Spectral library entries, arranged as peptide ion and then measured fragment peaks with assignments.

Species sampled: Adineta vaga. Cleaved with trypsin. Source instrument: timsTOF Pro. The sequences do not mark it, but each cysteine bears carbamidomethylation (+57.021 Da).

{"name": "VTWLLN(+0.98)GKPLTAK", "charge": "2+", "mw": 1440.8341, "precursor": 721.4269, "mz": [255.152,260.139,272.178,273.177,288.135,300.173,319.200,324.229,369.194,387.205,401.219,413.254,429.232,439.232,440.233,471.787,472.293,500.287,511.290,514.308,528.330,529.336,569.348,585.379,595.360,612.334,612.368,612.861,613.372,614.352,621.369,621.852,624.376,642.815,643.313,649.368,650.371,657.431,663.898,671.894,672.393,673.353,683.375,712.926,713.411,714.452,715.053,723.356,725.412,762.452,763.458,796.464,811.471,814.416,815.408,829.479,861.984,909.547,914.483,924.556,942.563,1055.603,1055.648,1241.733], "rel_int": [631,293,785,337,426,909,537,255,4575,1981,984,389,253,291,344,533,955,2197,444,606,913,3584,321,627,594,660,453,1494,1354,316,3420,256,430,273,312,654,864,842,306,1110,1776,273,1012,493,316,3161,349,302,530,542,817,350,522,559,319,9999,264,448,345,1036,8769,263,3557,905], "annotation": ["","internal TW-28","internal WL-28","","internal TW","internal WL","y3","","b3-18","b3","internal TWL","internal WLL","","","","y9^2","a4","b4","","internal TWLL","y10^2","y5","","a5","b5-18","","y11-18^2","b11^2","b5","","y11^2","","","","","","","y6","","y12^2","y12^2 13C","","","","","y7","","","","","","","y8-18","","","y8","","","","y9-18","y9","","y10","y11"]}
Probability correct: 0.99